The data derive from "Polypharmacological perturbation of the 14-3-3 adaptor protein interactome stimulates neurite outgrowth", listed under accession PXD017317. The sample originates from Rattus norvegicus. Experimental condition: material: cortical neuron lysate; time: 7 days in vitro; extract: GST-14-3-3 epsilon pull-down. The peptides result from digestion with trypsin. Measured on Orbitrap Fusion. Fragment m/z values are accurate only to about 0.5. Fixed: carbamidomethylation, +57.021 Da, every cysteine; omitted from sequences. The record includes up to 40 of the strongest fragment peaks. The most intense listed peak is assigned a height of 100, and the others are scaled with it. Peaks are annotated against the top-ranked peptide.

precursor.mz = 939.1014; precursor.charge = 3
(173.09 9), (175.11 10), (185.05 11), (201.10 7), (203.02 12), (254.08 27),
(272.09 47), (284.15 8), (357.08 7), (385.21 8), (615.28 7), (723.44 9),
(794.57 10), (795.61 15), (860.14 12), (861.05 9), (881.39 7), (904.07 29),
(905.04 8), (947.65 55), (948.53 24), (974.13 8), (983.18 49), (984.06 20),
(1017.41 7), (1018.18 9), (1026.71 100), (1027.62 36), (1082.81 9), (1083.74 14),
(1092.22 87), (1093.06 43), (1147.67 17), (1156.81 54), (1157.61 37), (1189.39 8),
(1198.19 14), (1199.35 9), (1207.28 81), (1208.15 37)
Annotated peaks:
* 175.11 = y1 +R
* 272.09 = y2 +P
* 904.07 = y19^2+
* 947.65 = y20^2+ +S
* 983.18 = y21^2+ +A
* 1026.71 = y22^2+ +S
* 1092.22 = y23^2+ +M
* 1156.81 = y24^2+ +E
* 1207.28 = y25^2+ +T
* 203.02 = b2 +DS
* 254.08 = y2-H2O
* 723.44 = y7-NH3
* 881.39 = y9-NH3
* 974.13 = y21-H2O^2+
* 1017.41 = y22-H2O^2+
* 1147.67 = y24-H2O^2+
* 1198.19 = y25-H2O^2+
* 185.05 = b2-H2O
* 385.21 = b4-H2O
* 615.28 = b6-H2O
Candidates:
1. DSSLTEMSASSMSSTGSTVASAGPSARPR (0.90)
Modified residues: none
Molecular formula: C110H187N35O47S2
Calculated mass: 2814.2760 Da
Mass error: +2.3 ppm
Cleavages seen: 10 of 28
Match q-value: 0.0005
From protein: Serine/threonine-protein kinase MARK1 (Mark1, O08678)
Location: 522-550
Protein's organism: Rattus norvegicus